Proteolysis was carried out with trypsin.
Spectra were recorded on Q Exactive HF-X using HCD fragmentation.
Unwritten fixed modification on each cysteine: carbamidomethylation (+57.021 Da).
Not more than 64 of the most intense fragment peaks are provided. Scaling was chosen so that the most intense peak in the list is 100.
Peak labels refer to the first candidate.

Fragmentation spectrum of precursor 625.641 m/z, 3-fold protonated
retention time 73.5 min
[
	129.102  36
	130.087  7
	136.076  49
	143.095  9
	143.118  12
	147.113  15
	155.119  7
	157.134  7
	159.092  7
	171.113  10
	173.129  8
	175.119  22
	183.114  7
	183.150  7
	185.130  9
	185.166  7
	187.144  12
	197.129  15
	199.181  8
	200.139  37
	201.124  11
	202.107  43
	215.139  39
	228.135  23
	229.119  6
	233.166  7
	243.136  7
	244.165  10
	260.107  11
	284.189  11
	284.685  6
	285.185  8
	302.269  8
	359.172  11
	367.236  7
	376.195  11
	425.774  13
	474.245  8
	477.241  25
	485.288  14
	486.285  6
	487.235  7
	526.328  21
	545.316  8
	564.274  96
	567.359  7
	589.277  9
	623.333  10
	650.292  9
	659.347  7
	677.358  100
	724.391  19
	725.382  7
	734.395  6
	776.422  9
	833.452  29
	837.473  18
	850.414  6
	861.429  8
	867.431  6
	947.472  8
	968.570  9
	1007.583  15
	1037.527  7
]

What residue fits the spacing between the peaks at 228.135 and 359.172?
For a gap of 131.037, the match is methionine (M), with residue mass 131.040.

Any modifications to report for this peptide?
No.

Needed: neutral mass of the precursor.
(m/z − 1.00728) × 3 = 1873.901 Da.

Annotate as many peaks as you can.
175.119 -> y1 +R; 376.195 -> y3 +NS; 477.241 -> y4 +T; 564.274 -> y5 +S; 677.358 -> y6 +L; 776.422 -> y7 +V; 833.452 -> y8 +G; 1037.527 -> y10 +GF; 228.135 -> b2 +NL; 359.172 -> b3 +M; 487.235 -> b4 +Q; 650.292 -> b5 +Y; 659.347 -> y6-H2O; 200.139 -> a2; 173.129 -> int. LS-CO; 183.114 -> int. LS-H2O; 201.124 -> int. LS; 260.107 -> int. MQ; 136.076 -> imm(Y)

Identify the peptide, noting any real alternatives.
#1 NLMQYSTGFGVLSTNSR	secure, 99%

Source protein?
Uncharacterized protein (Esi_0039_0042, D7FZW7), residues 66 to 82.

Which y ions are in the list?
y1, y3, y4, y5, y6, y7, y8 and y10.